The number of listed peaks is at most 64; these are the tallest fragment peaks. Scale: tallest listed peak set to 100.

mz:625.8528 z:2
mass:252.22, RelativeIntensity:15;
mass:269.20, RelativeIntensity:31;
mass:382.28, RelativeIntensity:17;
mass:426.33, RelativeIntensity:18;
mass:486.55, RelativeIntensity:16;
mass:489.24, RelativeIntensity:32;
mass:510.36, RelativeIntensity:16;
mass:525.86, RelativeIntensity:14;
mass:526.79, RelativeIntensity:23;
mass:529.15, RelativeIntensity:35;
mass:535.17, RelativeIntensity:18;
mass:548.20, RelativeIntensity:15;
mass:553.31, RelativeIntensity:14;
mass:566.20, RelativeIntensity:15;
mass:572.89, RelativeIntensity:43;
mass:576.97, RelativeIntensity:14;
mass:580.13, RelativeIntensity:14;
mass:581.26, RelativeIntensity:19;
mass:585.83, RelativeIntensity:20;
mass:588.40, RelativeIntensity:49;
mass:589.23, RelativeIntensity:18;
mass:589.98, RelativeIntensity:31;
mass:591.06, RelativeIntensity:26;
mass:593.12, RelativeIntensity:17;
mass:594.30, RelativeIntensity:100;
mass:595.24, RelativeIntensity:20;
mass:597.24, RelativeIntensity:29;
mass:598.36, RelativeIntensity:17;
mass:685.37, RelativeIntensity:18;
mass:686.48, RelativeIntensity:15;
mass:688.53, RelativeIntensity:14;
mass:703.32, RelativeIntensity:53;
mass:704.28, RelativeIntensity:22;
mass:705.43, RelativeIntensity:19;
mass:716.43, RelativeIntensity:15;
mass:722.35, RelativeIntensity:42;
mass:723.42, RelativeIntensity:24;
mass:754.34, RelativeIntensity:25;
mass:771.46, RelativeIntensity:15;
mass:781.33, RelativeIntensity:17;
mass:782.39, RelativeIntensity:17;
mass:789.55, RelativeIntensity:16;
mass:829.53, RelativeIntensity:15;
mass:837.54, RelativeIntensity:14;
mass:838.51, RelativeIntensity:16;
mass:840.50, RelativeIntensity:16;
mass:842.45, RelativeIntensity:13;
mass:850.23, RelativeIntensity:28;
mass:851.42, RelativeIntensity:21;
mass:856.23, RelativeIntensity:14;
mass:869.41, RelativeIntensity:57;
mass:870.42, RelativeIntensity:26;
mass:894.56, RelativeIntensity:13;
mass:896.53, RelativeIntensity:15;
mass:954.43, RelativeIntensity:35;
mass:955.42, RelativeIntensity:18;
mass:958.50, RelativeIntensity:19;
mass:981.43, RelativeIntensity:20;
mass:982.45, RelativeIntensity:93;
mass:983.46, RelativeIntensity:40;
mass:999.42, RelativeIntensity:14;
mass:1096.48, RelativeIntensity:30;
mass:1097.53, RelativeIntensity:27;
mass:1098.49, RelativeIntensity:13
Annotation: b5+ 594.30, b8+ 982.45, b7+ 869.41, b6+ 722.35, b8+ isotope 983.46, y4+ 529.15, y2+ 269.20, b9+ 1096.48, b7+ isotope 870.42, b6+ isotope 723.42, b5+ isotope 595.24, y3+ 382.28
Leading candidate: R[Label:13C(6)15N(4)]QGLEQFINK[Label:13C(6)15N(2)] 98%
Modifications: a heavy SILAC label on R1 and a heavy SILAC label on K10; Molecular formula: C42[13C]12H89N11[15N]6O16; Calculated mass: 1249.6898 Da; Bonds covered: 5 of 9; Protein match: Sorting nexin-12 (SNX12, Q9UMY4); Residues: 120-129; Neutral mass: 1249.691 Da; Residues whose order the peaks leave open: R1-E5

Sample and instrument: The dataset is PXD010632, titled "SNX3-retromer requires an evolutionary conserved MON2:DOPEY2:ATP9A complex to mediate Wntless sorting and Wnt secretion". Sample species: Homo sapiens. Enzymatic digestion was performed using trypsin. The peptide ions were fragmented by CID; the mass spectrometer was LTQ Orbitrap Velos. Fragment masses are of low resolution, good to about 0.5 m/z.